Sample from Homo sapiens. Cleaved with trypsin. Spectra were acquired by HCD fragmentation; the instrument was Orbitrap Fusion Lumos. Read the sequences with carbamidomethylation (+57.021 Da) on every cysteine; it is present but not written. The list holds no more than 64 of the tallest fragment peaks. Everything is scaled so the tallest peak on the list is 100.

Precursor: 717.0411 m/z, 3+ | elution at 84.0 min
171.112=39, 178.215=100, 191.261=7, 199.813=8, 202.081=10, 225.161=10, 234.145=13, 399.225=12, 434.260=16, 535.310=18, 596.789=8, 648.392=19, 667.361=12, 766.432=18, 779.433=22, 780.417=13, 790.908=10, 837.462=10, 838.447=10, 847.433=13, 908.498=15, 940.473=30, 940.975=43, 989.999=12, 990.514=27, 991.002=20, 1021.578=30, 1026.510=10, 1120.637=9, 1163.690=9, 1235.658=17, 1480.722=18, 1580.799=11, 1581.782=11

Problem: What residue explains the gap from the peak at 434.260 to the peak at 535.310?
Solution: The peaks are 101.050 apart, matching threonine (T) with residue mass 101.048.

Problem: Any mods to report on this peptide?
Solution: Yes, namely a diglycine remnant of ubiquitin on K12.

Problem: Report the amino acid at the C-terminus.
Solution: K (lysine).

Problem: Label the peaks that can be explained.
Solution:
234.145: y2 +SK
434.260: y4 +SL
535.310: y5 +T
648.392: y6 +I
779.433: y7 +M
1021.578: y8 +K(+114.04)
1120.637: y9 +V
1235.658: y10 +D
1580.799: y13 +TDE
790.908: y13++
847.433: y14++ +L
940.473: y16++ +GE
989.999: y17++ +V
171.112: b2 +VA
838.447: y14-H2O++
399.225: int(VGEL)
940.975: y16++ 13C

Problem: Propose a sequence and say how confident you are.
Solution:
1) VAVGELTDEDVK(+114.04)MITSLSK (99%)

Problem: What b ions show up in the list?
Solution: b2.

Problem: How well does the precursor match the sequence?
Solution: The expected m/z is 717.0401, making the error +1.4 ppm.

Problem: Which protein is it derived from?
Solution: DNA replication licensing factor MCM2 (MCM2, P49736), residues 451 to 469.

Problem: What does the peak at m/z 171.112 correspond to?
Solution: Peak m/z 171.112 -> b2: the first 2 residues (VA), charge 1+.